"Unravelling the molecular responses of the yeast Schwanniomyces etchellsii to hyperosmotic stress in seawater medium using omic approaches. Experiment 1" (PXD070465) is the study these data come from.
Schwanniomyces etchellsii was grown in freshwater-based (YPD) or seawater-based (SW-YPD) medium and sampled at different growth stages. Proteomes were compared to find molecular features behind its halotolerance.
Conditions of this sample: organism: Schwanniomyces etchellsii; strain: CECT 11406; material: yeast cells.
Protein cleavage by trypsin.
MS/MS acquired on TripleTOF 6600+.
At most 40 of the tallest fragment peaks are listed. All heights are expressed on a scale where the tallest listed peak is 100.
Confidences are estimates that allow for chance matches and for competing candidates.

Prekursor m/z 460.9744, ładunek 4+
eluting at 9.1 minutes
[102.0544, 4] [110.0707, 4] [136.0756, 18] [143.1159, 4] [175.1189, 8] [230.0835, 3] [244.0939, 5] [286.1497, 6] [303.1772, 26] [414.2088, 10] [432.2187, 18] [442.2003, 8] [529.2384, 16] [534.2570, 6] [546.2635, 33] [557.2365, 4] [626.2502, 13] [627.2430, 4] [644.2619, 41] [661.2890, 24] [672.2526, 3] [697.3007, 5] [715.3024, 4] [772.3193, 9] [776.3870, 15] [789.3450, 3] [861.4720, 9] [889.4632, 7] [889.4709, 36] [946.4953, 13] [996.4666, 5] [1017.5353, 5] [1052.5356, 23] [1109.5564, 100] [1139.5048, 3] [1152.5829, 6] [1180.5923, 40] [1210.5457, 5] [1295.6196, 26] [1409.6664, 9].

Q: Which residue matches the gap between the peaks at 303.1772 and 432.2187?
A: A difference of 129.0415 is observed; it matches glutamate (E), residue mass 129.0426.

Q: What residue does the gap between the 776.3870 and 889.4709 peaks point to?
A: Peak-to-peak difference 113.0839; matches leucine or isoleucine (L/I), residue mass 113.0841.

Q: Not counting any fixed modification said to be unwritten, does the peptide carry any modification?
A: No modifications to list.

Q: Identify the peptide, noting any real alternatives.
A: HKEHMLLYGADNEQR
Probability: 99%
Could also be: none in contention

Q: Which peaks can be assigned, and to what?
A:
| m/z | ion |
|---|---|
| 102.05 | imm E |
| 110.07 | imm H |
| 136.08 | imm Y |
| 175.12 | y1 |
| 244.09 | internal NE |
| 286.15 | y2-17 |
| 303.18 | y2 |
| 414.21 | y3-18 |
| 432.22 | y3 |
| 529.24 | y4-17 |
| 546.26 | y4 |
| 644.26 | y5-17 |
| 661.29 | y5 |
| 715.30 | y6-17 |
| 772.32 | y7-17 |
| 776.39 | b6 |
| 789.35 | y7 |
| 861.47 | a7 |
| 889.47 | b7 |
| 1052.54 | b8 |
| 1109.56 | b9 |
| 1180.59 | b10 |
| 1295.62 | b11 |
| 1409.67 | b12 |

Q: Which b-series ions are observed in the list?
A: b6, b7, b8, b9, b10, b11 and b12.